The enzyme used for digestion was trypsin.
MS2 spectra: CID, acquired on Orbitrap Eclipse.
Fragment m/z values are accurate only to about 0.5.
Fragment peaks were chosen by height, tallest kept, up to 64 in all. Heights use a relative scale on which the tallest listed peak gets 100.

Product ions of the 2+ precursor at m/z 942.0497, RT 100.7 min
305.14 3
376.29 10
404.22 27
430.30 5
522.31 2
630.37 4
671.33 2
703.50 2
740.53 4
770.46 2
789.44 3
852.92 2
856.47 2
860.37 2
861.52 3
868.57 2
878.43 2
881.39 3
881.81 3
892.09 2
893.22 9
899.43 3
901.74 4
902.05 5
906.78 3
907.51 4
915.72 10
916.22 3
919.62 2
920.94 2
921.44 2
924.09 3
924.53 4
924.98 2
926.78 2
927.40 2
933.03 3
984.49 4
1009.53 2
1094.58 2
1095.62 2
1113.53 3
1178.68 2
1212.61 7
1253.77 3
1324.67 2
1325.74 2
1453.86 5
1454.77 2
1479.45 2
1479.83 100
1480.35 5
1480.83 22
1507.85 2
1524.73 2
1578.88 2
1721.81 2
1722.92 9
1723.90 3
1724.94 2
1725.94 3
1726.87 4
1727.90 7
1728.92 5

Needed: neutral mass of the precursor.
In daltons, 1882.085, from (m/z − 1.00728) × 2.

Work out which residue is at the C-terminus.
The residue is arginine (R).

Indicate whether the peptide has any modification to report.
Yes. Reportable: a TMTpro tag on the N-terminus.

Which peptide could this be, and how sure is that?
[+304.2071]-VPGIVEQLIAEAPSR
Match confidence: 99%

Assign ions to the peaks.
a1 at 376.29, b1 at 404.22, y4 at 430.30, y6 at 630.37, b4 at 671.33, y14^2 at 740.53, b5 at 770.46, b6-18 at 881.39, b6 at 899.43, precursor-18^2 at 933.03, y9 at 984.49, y10 at 1113.53, y11 at 1212.61, b9 at 1253.77, y12 at 1325.74, b11 at 1453.86, b11 M+1 at 1454.77, y14 at 1479.83, b12-17 at 1507.85, b12 at 1524.73

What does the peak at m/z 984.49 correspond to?
mz=984.49; ion=y9; description=the last 9 residues (QLIAEAPSR), charge 1+

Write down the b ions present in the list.
b1, b4, b5, b6, b9, b11 and b12.

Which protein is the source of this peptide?
Heparin binding hemagglutinin HbhA (KY5_3754c, A0A291QAW6), residues 34 to 48.